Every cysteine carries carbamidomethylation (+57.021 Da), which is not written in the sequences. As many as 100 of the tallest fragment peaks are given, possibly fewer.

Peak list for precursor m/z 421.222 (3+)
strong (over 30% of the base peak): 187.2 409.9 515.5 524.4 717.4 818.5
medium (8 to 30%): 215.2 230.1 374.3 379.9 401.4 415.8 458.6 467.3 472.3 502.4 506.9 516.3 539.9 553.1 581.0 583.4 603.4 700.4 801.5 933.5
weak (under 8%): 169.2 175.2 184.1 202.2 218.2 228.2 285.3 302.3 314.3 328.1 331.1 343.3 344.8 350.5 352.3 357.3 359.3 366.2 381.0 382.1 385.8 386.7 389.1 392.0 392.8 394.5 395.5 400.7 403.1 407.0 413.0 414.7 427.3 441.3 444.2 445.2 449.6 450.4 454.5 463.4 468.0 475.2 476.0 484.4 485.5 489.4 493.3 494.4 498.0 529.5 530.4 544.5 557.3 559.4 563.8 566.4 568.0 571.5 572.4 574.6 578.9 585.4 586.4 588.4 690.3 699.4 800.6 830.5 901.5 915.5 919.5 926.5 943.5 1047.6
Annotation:
ion	m/z
a(2)	187.2
b(2)	215.2
y(2)	218.2
y(3)	374.3
y(7)++	409.9
b(4)	444.2
y(8)++	467.3
y(4)	502.4
y(9)-H2O++	515.5
y(9)++	524.4
y(10)++	581.0
y(5)	603.4
y(6)-NH3	700.4
y(6)	717.4
y(7)-NH3	801.5
y(7)	818.5
y(8)	933.5
y(9)	1047.6
Best match: TLNDTNTQRAK
Estimated confidence: secure, 99%
Elemental formula: C50H88N18O20
Monoisotopic mass: 1260.6422 Da
Share of listed intensity explained: 50%
Cleavages seen: 9 of 10
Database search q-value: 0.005
Taxon: Pogona vitticeps
Order not shown by the fragments: A10-K11

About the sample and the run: The sample was prepared from Pogona vitticeps. Digestion enzyme: trypsin. The instrument was Orbitrap Fusion Lumos. Fragments were measured at unit resolution, so match them within 0.5 m/z.